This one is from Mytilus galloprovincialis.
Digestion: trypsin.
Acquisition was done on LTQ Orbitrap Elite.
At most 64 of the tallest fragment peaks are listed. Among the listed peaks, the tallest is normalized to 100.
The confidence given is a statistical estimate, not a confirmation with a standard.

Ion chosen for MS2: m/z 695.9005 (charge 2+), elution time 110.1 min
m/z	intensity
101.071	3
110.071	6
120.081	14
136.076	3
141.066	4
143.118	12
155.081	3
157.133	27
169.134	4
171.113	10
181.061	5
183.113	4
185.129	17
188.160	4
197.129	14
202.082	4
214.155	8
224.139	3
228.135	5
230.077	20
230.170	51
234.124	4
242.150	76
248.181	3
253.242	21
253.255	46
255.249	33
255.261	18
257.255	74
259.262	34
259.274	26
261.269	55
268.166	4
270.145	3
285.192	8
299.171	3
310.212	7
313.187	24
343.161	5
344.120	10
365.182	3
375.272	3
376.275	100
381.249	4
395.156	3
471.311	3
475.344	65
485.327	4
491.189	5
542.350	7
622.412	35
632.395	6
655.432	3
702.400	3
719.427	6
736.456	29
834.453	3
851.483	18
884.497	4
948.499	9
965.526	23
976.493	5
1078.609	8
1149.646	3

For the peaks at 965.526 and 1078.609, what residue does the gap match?
The spacing comes out at 113.083. That corresponds to leucine or isoleucine (L/I), residue mass 113.084.

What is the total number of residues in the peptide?
11 residues.

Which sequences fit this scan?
{"AGIALNDNFVK(tmt)": 0.99}

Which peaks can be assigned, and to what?
101.07 = a2; 120.08 = immonium F; 143.12 = internal GI-CO; 157.13 = internal IA-CO; 171.11 = internal GI; 185.13 = internal IA; 202.08 = internal ND-CO; 214.16 = a3; 224.14 = b3-H2O; 228.14 = internal LN; 230.08 = internal ND; 230.17 = cleaved tag; 242.15 = b3; 285.19 = a4; 299.17 = internal ALN; 313.19 = b4; 343.16 = internal LND; 344.12 = internal NDN; 376.28 = y1; 475.34 = y2; 491.19 = internal NDNF; 622.41 = y3; 719.43 = y4-NH3; 736.46 = y4; 834.45 = y5-NH3; 851.48 = y5; 948.50 = y6-NH3; 965.53 = y6; 1078.61 = y7; 1149.65 = y8

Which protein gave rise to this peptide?
Glyceraldehyde-3-phosphate dehydrogenase (MGAL_10B004219, A0A8B6DZ81), residues 297 to 307.

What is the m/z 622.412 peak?
m/z 622.412 is labelled y3, which refers to the last 3 residues (FVK), charge 1+.

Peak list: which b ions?
b3 and b4.